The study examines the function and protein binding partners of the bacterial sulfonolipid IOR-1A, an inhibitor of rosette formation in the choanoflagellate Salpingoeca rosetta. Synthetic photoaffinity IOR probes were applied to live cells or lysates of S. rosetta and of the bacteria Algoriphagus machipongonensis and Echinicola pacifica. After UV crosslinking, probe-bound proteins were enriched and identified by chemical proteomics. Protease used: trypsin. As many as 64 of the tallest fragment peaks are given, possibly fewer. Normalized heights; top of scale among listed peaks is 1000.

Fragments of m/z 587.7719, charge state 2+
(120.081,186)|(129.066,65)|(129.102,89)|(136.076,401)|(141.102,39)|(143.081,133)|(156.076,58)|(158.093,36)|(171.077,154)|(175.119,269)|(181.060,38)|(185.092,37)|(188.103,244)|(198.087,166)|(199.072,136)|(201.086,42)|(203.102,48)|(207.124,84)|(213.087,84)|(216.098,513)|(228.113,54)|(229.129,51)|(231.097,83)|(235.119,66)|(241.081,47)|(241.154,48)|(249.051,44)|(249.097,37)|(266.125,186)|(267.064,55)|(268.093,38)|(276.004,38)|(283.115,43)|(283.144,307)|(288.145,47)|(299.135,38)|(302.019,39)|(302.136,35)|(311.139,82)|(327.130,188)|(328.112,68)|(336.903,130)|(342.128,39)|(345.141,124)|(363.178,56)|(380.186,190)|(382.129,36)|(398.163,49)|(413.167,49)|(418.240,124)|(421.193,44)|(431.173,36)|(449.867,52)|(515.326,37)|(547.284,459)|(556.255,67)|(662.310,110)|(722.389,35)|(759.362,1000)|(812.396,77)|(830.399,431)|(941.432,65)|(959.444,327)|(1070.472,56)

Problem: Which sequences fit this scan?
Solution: {"NTEAPDEATAR": "99%"}

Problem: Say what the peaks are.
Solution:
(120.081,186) [?]|(129.066,65) [?]|(129.102,89) [?]|(136.076,401) [?]|(141.102,39) [?]|(143.081,133) [?]|(156.076,58) [?]|(158.093,36) [y1-NH3]|(171.077,154) [?]|(175.119,269) [y1]|(181.060,38) [?]|(185.092,37) [internal PD-CO]|(188.103,244) [a2]|(198.087,166) [b2-H2O]|(199.072,136) [b2-NH3]|(201.086,42) [internal EA]|(203.102,48) [internal TE-CO]|(207.124,84) [?]|(213.087,84) [internal PD]|(216.098,513) [b2]|(228.113,54) [?]|(229.129,51) [y2-NH3]|(231.097,83) [internal TE]|(235.119,66) [?]|(241.081,47) [?]|(241.154,48) [?]|(249.051,44) [?]|(249.097,37) [?]|(266.125,186) [?]|(267.064,55) [?]|(268.093,38) [?]|(276.004,38) [?]|(283.115,43) [?]|(283.144,307) [?]|(288.145,47) [?]|(299.135,38) [?]|(302.019,39) [?]|(302.136,35) [internal TEA]|(311.139,82) [?]|(327.130,188) [b3-H2O]|(328.112,68) [b3-NH3]|(336.903,130) [?]|(342.128,39) [internal PDE]|(345.141,124) [b3]|(363.178,56) [?]|(380.186,190) [y7++]|(382.129,36) [?]|(398.163,49) [b4-H2O]|(413.167,49) [internal EAPD]|(418.240,124) [y4]|(421.193,44) [?]|(431.173,36) [?]|(449.867,52) [?]|(515.326,37) [?]|(547.284,459) [y5]|(556.255,67) [?]|(662.310,110) [y6]|(722.389,35) [?]|(759.362,1000) [y7]|(812.396,77) [y8-H2O]|(830.399,431) [y8]|(941.432,65) [y9-H2O]|(959.444,327) [y9]|(1070.472,56) [?]

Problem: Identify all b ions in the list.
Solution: b2 and b3.

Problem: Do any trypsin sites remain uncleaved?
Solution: No site was missed.